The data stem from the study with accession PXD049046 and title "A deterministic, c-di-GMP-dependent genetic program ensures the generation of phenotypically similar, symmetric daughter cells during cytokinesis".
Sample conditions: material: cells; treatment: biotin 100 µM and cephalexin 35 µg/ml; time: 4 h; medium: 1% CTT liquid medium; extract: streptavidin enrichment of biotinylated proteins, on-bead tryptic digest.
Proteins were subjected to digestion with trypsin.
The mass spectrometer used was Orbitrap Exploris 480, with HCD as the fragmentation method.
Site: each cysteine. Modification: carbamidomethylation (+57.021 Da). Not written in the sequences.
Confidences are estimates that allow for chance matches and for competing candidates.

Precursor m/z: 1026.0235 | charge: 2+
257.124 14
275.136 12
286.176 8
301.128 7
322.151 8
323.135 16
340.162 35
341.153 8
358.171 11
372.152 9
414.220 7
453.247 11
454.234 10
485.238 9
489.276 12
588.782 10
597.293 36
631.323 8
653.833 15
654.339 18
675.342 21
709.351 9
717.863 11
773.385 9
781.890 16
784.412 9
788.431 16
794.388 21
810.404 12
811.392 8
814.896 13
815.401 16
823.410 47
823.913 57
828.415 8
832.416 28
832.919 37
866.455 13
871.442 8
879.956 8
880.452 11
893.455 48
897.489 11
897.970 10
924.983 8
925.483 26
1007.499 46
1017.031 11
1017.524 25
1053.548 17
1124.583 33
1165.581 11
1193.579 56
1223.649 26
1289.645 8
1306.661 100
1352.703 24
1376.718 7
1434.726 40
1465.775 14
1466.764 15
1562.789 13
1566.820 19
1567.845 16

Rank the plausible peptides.
AADNLTLEVAQHLGENTVR
Confidence: firm, 99%

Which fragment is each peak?
- 1124.583: y10
- 925.483: y8
- 1223.649: y11
- 1017.524: prec-NH3++
- 1352.703: y12
- 675.342: y6
- 1566.820: y14
- 1053.548: y9
- 781.890: b15++
- 788.431: y7
- 1465.775: y13
- 1562.789: b15
- 489.276: y4
- 810.404: b8-H2O
- 897.489: y16++
- 1017.031: prec-H2O++
- 880.452: b17-H2O++
- 372.152: b4
- 773.385: b15-NH3++
- 485.238: b5
- 828.415: b8
- 811.392: b8-NH3
- 1376.718: b13

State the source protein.
ATP synthase subunit beta (atpD, Q1CX36), residues 45 to 63.